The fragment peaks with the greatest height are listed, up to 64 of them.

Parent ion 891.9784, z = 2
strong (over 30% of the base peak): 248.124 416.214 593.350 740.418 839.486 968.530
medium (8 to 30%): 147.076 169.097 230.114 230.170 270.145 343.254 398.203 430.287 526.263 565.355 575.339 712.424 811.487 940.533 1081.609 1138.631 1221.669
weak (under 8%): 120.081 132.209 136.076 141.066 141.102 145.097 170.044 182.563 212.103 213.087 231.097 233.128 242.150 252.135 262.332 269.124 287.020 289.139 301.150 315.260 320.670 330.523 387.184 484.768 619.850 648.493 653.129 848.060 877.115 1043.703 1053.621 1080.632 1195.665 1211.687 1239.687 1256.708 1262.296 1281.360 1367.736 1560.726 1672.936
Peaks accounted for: y1 +Q (147.076), y2 +T (248.124), y4 +PA (416.214), b1 +(+229.16)-L (343.254), b2 +S (430.287), b3 +Y (593.350), b4 +F (740.418), b5 +V (839.486), b6 +E (968.530), b7 +L (1081.609), b8 +G (1138.631), b9 +T (1239.687), b10 +Q (1367.736), y2-H2O (230.114), y2-NH3 (231.097), y3-H2O (301.150), y4-H2O (398.203), y5-H2O (526.263), b3-H2O (575.339), b9-H2O (1221.669), a1 (315.260), a3 (565.355), a4 (712.424), a5 (811.487), a6 (940.533), a7 (1053.621), a9 (1211.687), int. PA-CO (141.102), int. PA (169.097), int. PAT-H2O (252.135), int. PAT (270.145), imm. F (120.081), imm. Y (136.076), cleaved tag (230.170)
Call: (+229.16)-LSYFVELGTQPATQ
ID confidence: confident
Modified residues: a TMT 6/10/11-plex tag on the N-terminus
Cleavages seen: 12 of 13
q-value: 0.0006
From protein: Apolipoprotein A-II (APOA2, P02652)
Position in protein: 87-100
Peptide ends: one end was not made by the enzyme

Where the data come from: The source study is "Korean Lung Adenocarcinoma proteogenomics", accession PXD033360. Species: Homo sapiens. The sample: material: lung tissue; clinical group: never-smoker lung adenocarcinoma without EGFR or ALK alteration; extract: tryptic peptides, high-pH reversed-phase fraction, global proteome; fraction: 12. The proteins had been digested by trypsin. Mass spectrometer: Q Exactive. Fragmentation method: HCD.